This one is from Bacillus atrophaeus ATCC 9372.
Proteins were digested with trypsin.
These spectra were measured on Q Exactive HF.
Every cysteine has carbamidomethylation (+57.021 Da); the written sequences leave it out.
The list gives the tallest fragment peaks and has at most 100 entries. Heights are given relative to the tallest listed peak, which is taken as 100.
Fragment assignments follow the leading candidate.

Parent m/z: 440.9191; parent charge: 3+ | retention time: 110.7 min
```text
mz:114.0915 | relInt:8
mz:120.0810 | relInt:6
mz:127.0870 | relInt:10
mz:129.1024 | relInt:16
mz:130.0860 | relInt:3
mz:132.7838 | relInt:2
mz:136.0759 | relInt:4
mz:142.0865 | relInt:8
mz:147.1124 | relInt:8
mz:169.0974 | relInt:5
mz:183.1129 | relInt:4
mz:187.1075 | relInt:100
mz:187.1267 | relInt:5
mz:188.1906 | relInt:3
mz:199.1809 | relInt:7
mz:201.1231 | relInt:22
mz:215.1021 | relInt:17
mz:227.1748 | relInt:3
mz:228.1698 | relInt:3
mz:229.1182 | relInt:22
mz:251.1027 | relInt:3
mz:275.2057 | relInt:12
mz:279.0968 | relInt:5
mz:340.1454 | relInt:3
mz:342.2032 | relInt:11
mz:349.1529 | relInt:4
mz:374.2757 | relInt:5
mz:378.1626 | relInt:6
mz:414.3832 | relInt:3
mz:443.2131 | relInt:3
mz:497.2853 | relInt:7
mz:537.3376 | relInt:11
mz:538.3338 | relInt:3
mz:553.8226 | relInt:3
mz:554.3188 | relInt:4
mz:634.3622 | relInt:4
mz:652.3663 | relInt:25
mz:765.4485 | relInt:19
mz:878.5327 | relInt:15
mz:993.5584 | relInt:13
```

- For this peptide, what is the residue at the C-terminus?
  K, that is, lysine.

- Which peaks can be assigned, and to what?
  129.1024 y1-H2O, 130.0860 y1-NH3, 136.0759 Imm-Y, 147.1124 y1, 187.1075 a2, 199.1809 internal LI-CO, 201.1231 internal LD-CO, 215.1021 b2, 227.1748 internal LI, 228.1698 internal VK, 229.1182 internal LD, 251.1027 internal DY-CO, 275.2057 y2, 279.0968 internal DY, 342.2032 internal LDL, 374.2757 y3, 378.1626 internal DYV, 443.2131 b4, 497.2853 y8(2+), 537.3376 y4, 553.8226 y9(2+), 652.3663 y5, 765.4485 y6, 878.5327 y7, 993.5584 y8

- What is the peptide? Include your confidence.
  DVLDLIDYVKK, probability 99%